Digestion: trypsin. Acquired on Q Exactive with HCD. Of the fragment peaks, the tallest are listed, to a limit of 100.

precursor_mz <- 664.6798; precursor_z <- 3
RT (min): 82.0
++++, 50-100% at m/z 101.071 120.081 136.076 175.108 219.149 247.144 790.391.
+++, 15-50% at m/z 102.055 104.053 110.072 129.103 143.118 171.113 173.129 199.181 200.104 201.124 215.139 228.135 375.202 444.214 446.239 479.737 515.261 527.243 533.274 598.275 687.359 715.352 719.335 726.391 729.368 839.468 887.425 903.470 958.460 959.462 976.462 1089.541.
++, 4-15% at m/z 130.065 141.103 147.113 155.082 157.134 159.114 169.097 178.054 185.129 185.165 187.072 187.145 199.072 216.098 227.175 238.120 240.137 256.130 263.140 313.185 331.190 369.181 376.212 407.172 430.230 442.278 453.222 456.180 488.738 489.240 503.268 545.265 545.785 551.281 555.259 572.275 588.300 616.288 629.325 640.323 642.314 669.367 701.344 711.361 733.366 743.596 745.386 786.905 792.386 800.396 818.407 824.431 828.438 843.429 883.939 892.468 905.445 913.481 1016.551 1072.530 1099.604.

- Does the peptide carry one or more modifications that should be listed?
  Yes. Modification entry: oxidation on M15.

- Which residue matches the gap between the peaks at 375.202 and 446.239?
  The match is alanine (A): gap 71.037, residue mass 71.037.

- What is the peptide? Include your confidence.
  FVQAGSEVSALLGRM[Oxidation]PSAVG
Confidence in the match: very strong
Lower-ranked matches: none

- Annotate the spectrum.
  immonium Q (101.071) | immonium E (102.055) | immonium M (104.053) | immonium F (120.081) | y2 (175.108) | internal AGS (216.098) | a2 (219.149) | y3-H2O (228.135) | internal PSA-H2O (238.120) | b2 (247.144) | internal PSA (256.130) | b3 (375.202) | y5 (430.230) | b4 (446.239) | y7-CH4SO (669.367) | y7-H2O (715.352) | b7 (719.335) | y8-CH4SO (726.391) | y7 (733.366) | y15++ (745.386) | y8 (790.391) | b8-H2O (800.396) | b8 (818.407) | y9-CH4SO (839.468) | b9-H2O (887.425) | y9 (903.470) | b9 (905.445) | b10-H2O (958.460) | y10 (1016.551) | b11-NH3 (1072.530)

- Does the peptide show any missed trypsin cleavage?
  1 in total, after R14.

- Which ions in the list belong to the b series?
  b2, b3, b4, b7, b8 and b9.

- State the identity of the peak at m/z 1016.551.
  The ion y10 accounts for m/z 1016.551: the last 10 residues (LLGRMPSAVG), charge 1+.